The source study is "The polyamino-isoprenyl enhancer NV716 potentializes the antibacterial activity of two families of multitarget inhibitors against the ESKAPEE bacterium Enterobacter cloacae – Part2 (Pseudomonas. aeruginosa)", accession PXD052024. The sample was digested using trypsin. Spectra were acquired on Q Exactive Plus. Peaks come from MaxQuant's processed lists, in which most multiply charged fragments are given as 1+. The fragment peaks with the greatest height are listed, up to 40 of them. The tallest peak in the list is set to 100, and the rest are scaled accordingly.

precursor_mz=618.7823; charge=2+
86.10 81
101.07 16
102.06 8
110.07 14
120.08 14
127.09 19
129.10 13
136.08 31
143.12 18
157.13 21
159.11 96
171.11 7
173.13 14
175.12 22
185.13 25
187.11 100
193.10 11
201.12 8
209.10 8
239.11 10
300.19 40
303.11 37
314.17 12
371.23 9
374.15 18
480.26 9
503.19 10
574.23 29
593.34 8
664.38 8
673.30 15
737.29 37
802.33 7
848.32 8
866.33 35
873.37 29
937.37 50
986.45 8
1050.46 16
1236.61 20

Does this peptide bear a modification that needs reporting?
Yes. Mods: oxidation on M11.

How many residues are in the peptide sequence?
Residues: 11.

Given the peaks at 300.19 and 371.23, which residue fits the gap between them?
The peaks are 71.04 apart, matching alanine (A) with residue mass 71.04.

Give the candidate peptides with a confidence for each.
1. SVLAEYAEAHM(+15.99) (99%)

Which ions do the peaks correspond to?
303.11 -> y2 +HM(+15.99); 374.15 -> y3 +A; 503.19 -> y4 +E; 574.23 -> y5 +A; 737.29 -> y6 +Y; 866.33 -> y7 +E; 937.37 -> y8 +A; 1050.46 -> y9 +L; 187.11 -> b2 +SV; 300.19 -> b3 +L; 371.23 -> b4 +A; 239.11 -> y2-CH4SO; 673.30 -> y6-CH4SO; 802.33 -> y7-CH4SO; 848.32 -> y7-H2O; 873.37 -> y8-CH4SO; 986.45 -> y9-CH4SO; 159.11 -> a2; 157.13 -> int LA-CO; 185.13 -> int LA; 209.10 -> int AH; 314.17 -> int LAE; 86.10 -> immonium L/I; 102.06 -> immonium E; 110.07 -> immonium H; 136.08 -> immonium Y

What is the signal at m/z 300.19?
What appears at m/z 300.19 is b3, namely the first 3 residues (SVL), charge 1+.

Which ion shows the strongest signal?
It is b2 at m/z 187.11: the first 2 residues (SV), charge 1+.

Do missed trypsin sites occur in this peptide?
Missed sites: 0.